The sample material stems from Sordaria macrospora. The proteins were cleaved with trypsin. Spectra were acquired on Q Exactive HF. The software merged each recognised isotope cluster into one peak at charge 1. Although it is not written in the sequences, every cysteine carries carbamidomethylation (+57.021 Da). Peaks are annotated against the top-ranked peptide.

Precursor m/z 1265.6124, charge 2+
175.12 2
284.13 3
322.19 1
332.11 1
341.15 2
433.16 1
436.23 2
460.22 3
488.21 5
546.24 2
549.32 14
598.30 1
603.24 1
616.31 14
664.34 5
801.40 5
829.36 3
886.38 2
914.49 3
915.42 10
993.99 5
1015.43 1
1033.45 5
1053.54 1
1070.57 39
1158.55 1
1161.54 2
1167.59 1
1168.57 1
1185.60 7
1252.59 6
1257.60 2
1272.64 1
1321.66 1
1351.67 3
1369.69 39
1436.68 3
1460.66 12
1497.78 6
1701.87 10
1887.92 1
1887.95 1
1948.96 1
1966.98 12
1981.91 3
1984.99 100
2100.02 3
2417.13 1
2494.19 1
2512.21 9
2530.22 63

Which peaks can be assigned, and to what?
[(175.12, "y1 +R"), (322.19, "y2 +F"), (436.23, "y3 +N"), (549.32, "y4 +L"), (664.34, "y5 +D"), (801.40, "y6 +H"), (914.49, "y7 +L"), (1070.57, "y9 +GV"), (1185.60, "y10 +N(+0.98)"), (1272.64, "y11 +S"), (1369.69, "y12 +P"), (1497.78, "y13 +K"), (1701.87, "y15 +GF"), (1887.95, "y17 +GE"), (1984.99, "y18 +P"), (2100.02, "y19 +D"), (1158.55, "y21++ +SE"), (2417.13, "y22 +T"), (546.24, "b5"), (829.36, "b8 +PGE"), (886.38, "b9 +G"), (1033.45, "b10 +F"), (1161.54, "b11 +K"), (1460.66, "b14 +PSN(+0.98)"), (1981.91, "b19"), (1053.54, "y9-NH3"), (1167.59, "y10-H2O"), (1168.57, "y10-NH3"), (1351.67, "y12-H2O"), (1966.98, "y18-H2O"), (1015.43, "b10-H2O"), (2530.22, "precursor"), (284.13, "internal-PGE"), (332.11, "internal-SED"), (341.15, "internal-PGEG"), (433.16, "internal-TSED"), (488.21, "internal-PGEGF"), (616.31, "internal-PGEGFK")]

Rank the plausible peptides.
ITSEDPGEGFKPSN(+0.98)GVLHDLNFR
Probability correct: 99%

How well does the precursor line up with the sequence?
Computed m/z 1265.6141, giving -1.3 ppm error.

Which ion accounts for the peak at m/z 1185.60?
You are looking at y10 at m/z 1185.60, which corresponds to the last 10 residues (NGVLHDLNFR), charge 1+.

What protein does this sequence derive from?
Biotin carboxylase (SMACR_09567, A0A8S8ZG96), residues 451 to 473.